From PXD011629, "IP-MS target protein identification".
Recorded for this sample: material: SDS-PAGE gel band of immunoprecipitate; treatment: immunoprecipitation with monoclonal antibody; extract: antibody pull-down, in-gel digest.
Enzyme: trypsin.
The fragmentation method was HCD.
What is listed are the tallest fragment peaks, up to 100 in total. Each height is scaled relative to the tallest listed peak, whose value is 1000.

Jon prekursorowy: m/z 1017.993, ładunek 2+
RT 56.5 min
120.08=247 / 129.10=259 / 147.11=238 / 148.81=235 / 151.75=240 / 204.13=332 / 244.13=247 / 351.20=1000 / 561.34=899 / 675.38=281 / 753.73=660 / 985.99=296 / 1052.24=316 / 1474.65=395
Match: DKESGM(+15.99)SSLYVFNPIFGK
Chance of being right: 0.90
Modified residues: oxidation on M6 | Chemical formula: C92H139N21O29S | Cleavages seen: 6 of 17 | Observed mass: 2033.971 Da | Order not fixed by the main ion series: D1-K2, E3-F12, P14-I15
Assigned peaks:
  147.11 y1
  204.13 y2
  351.20 y3
  561.34 y5
  675.38 y6
  244.13 b2
  1474.65 b13
  129.10 y1-H2O
  120.08 imm(F)